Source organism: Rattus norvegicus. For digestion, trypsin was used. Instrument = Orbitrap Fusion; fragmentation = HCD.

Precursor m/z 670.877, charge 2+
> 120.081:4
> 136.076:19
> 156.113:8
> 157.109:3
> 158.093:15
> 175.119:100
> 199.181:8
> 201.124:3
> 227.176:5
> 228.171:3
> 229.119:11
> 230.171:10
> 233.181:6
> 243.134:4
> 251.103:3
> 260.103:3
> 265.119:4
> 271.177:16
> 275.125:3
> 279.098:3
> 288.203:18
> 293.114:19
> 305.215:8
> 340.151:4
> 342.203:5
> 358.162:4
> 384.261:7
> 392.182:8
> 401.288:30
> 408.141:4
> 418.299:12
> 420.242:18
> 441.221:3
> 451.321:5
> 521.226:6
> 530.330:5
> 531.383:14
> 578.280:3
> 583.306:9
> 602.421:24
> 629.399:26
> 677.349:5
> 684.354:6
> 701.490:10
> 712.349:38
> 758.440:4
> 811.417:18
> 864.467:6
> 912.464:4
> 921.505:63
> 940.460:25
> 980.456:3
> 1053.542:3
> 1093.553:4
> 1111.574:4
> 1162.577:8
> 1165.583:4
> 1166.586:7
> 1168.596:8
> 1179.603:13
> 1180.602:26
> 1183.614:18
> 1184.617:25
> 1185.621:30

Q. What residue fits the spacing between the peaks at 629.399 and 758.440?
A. Spacing 129.041 -> glutamate (E), residue mass 129.043.

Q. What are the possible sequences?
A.
1) (tmtpro)-DYEVELLR (0.99)

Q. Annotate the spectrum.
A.
ion	m/z
y1	175.12
y2	288.20
y3	401.29
y4	530.33
y5	629.40
y6	758.44
y7	921.51
b1	420.24
b2	583.31
b3	712.35
b4	811.42
b5	940.46
b6	1053.54
y1-18	157.11
y1-17	158.09
y2-17	271.18
y3-17	384.26
a3	684.35
a5	912.46
int(LL-28)	199.18
int(EV-28)	201.12
int(LL)	227.18
int(EV)	229.12
int(EL)	243.13
int(YE-28)	265.12
int(YE)	293.11
int(EVE-18)	340.15
int(VEL)	342.20
int(EVE)	358.16
int(YEV)	392.18
int(YEVE)	521.23
imm(Y)	136.08
cleaved tag	305.22

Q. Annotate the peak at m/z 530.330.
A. The peak at m/z 530.330 belongs to y4, i.e. the last 4 residues (ELLR), charge 1+.